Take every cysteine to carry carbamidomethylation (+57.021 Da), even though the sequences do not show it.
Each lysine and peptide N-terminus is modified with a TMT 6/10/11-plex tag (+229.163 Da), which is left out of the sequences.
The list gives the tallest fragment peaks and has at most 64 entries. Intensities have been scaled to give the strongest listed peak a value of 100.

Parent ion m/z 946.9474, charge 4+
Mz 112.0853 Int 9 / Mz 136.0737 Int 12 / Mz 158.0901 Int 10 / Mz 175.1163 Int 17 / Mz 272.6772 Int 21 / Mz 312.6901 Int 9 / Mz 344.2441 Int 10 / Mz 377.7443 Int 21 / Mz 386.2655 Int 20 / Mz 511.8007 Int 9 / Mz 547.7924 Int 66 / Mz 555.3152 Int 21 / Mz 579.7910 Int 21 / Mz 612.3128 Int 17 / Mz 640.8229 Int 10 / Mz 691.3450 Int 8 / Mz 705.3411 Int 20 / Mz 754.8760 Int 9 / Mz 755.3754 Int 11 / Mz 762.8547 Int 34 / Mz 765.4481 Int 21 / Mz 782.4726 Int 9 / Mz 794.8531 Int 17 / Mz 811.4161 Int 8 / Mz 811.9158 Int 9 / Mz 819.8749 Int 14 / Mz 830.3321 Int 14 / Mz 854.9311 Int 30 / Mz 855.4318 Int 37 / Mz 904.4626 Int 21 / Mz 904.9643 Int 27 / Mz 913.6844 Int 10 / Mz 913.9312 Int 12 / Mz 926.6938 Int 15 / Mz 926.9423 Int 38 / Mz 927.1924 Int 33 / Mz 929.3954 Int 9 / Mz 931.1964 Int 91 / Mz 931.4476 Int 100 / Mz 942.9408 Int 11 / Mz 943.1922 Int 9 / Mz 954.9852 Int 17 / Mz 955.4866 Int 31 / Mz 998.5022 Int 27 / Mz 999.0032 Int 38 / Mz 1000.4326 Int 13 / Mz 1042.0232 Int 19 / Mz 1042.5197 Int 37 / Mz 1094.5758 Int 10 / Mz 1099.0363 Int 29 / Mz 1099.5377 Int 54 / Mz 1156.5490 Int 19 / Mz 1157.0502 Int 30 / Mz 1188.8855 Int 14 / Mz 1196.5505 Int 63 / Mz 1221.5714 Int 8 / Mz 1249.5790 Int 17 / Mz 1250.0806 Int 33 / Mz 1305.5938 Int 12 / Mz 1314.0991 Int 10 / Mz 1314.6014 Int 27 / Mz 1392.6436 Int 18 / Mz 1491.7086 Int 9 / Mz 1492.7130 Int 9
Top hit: RWPLM[+15.9949]NDEGEDNSSTVSIVGRPVAVSCSYTGR, very high
Elemental formula: C156[13C]4H255N46[15N]O55S2
Error: -14.3 ppm
Explained intensity: 61%
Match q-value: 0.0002
Precursor neutral mass: 3783.760 Da
Order taken from the database: W2-L4, M5-D7, G9-E10, G20-R21, P22-V23, S26-G31
Peak annotations: y1 at 175.12 | y7 at 830.33 | y8 at 929.40 | y9 at 1000.43 | y11 at 1196.55 | y13++ at 705.34 | y14++ at 754.88 | y15++ at 811.42 | y16++ at 854.93 | y17++ at 904.46 | y18++ at 954.99 | y19++ at 998.50 | y20++ at 1042.02 | y21++ at 1099.04 | y22++ at 1156.55 | y24++ at 1249.58 | y25++ at 1314.10 | b1 at 386.27 | b4 at 782.47 | b7++ at 579.79 | b11++ at 794.85 | y1-NH3 at 158.09 | y13-NH3 at 1392.64 | y14-NH3 at 1491.71 | y25-NH3++ at 1305.59 | b2-NH3 at 555.32 | b4-NH3 at 765.45 | b7-CH4SO at 1094.58 | R-NH3 immonium at 112.09 | Y immonium at 136.07 | y14++ iso1 at 755.38 | y15++ iso1 at 811.92 | y16++ iso1 at 855.43 | y17++ iso1 at 904.96 | y18++ iso1 at 955.49 | y19++ iso1 at 999.00 | y20++ iso1 at 1042.52 | y21++ iso1 at 1099.54 | y22++ iso1 at 1157.05 | y24++ iso1 at 1250.08 | y25++ iso1 at 1314.60 | y14-NH3 iso1 at 1492.71

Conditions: Species: Mus musculus. Recorded for this sample: run type: fraction series; material: striatum; mixed conditions: vehicle + L-dopa and sitagliptin + L-dopa; fraction: fraction 05. Proteins were subjected to digestion with trypsin. Fragmentation: HCD; instrument: Orbitrap Exploris 240.